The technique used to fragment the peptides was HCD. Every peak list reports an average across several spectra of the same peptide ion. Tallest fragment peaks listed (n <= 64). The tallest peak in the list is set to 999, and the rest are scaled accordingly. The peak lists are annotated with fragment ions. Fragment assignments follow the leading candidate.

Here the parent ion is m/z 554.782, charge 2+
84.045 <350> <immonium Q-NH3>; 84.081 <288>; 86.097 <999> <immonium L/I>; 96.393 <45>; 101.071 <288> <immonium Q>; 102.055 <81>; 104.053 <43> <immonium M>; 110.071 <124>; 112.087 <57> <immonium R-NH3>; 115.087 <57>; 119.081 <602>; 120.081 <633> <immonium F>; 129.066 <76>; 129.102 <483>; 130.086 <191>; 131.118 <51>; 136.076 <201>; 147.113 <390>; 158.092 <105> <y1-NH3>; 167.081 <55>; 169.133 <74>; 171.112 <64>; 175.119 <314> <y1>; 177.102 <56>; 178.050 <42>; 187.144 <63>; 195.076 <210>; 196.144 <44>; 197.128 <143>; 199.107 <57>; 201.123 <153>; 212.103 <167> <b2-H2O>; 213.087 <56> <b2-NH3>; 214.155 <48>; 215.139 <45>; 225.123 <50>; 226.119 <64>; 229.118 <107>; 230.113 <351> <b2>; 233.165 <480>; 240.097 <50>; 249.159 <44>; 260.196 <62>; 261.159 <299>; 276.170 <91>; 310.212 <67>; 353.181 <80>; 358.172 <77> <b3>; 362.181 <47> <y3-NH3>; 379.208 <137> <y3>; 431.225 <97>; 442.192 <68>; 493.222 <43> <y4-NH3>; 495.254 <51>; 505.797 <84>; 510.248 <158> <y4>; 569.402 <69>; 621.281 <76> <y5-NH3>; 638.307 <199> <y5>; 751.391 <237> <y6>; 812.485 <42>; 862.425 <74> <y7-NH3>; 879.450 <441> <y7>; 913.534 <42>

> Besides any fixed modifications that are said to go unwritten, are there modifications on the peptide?
Nope.

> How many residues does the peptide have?
9 residues long.

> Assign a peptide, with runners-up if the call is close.
1) TQQLQMGFR (prob. 99%)